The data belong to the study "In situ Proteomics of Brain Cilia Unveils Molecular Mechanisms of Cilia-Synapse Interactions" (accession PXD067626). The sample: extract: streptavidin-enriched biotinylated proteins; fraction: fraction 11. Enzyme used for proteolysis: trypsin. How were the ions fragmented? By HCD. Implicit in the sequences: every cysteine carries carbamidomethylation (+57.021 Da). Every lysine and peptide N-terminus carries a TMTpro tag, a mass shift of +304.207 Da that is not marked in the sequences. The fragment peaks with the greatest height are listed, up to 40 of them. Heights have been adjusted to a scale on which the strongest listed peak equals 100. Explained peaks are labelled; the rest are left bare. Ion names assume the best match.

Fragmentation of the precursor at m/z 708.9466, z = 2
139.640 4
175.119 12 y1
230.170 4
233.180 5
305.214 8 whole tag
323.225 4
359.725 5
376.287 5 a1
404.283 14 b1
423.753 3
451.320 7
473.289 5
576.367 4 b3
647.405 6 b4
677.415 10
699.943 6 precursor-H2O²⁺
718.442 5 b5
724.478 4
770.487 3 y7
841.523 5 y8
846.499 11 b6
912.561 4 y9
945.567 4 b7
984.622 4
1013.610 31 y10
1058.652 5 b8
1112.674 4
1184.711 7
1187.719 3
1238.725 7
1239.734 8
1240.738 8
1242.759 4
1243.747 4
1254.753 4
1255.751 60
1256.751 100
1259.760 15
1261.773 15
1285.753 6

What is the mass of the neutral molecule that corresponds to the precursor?
1415.879 Da, calculated as (m/z − 1.00728) × 2.

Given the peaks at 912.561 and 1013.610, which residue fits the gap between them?
Gap 101.049: threonine (T), residue mass 101.048.

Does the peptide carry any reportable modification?
No, none to report.

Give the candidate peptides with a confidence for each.
VTAAAQVLLAR
Assignment confidence: 0.99

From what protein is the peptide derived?
HECT-type E3 ubiquitin transferase (Herc1, E9PZP8), residues 3175 to 3185.

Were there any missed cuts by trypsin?
No, none.